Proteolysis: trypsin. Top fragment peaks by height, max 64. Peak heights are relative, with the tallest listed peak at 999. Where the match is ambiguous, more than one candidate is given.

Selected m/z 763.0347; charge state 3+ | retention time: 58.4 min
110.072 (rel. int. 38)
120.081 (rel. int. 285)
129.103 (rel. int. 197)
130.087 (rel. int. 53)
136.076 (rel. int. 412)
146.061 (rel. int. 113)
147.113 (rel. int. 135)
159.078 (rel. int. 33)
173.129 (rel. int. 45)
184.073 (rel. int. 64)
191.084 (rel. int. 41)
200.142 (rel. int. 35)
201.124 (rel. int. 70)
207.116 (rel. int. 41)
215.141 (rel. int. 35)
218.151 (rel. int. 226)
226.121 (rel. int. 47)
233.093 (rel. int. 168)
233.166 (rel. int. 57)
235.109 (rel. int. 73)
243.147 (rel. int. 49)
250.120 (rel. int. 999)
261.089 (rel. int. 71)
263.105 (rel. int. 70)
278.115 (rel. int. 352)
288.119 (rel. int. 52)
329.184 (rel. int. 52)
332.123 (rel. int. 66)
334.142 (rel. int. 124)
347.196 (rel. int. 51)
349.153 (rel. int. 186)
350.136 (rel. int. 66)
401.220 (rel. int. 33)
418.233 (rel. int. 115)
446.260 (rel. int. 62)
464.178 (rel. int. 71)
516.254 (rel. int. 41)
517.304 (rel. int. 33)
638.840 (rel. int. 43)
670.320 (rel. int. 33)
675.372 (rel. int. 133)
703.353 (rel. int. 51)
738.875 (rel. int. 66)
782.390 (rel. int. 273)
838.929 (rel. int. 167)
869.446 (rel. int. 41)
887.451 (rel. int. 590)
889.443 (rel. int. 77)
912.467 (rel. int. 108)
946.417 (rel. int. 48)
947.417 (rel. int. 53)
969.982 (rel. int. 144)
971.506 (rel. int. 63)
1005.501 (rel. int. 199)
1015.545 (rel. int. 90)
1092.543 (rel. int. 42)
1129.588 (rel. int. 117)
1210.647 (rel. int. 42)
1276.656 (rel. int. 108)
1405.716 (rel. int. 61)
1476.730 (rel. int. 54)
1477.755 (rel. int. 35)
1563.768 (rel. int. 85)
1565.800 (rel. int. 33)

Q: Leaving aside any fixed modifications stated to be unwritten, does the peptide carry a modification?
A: Nope.

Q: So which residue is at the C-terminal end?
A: Residue: lysine (K).

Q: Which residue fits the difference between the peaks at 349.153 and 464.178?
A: They sit 115.025 apart, and that matches aspartate (D) (residue mass 115.027).

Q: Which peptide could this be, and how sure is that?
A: NYADFISAEFNKPDGTVAEAK
Confidence in the match: 99%

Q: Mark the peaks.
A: 120.081 [immonium F], 129.103 [y1-H2O], 130.087 [y1-NH3], 136.076 [immonium Y], 147.113 [y1], 159.078 [int(SA)], 200.142 [y2-H2O], 201.124 [y2-NH3], 207.116 [int(YA-CO)], 218.151 [y2], 235.109 [int(YA)], 243.147 [int(NK)], 250.120 [a2], 261.089 [b2-NH3], 263.105 [int(DF)], 278.115 [b2], 288.119 [int(SAE)], 329.184 [y3-H2O], 332.123 [b3-NH3], 334.142 [int(ADF)], 347.196 [y3], 349.153 [b3], 350.136 [int(YAD)], 418.233 [y4], 464.178 [b4], 517.304 [y5], 638.840 [y12(2+)], 675.372 [y7], 703.353 [y13(2+)], 738.875 [y14(2+)], 782.390 [y15(2+)], 838.929 [y16(2+)], 869.446 [y9-H2O], 887.451 [y9], 912.467 [y17(2+)], 969.982 [y18(2+)], 1005.501 [y19(2+)], 1015.545 [y10], 1129.588 [y11], 1276.656 [y12], 1405.716 [y13], 1476.730 [y14], 1563.768 [y15]

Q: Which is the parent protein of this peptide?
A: Meiotic sister-chromatid recombination protein 6, mitochondrial (MSC6, Q08818), residues 547 to 567.

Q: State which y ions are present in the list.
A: y1, y2, y3, y4, y5, y7, y9, y10, y11, y12, y13, y14, y15, y16, y17, y18 and y19.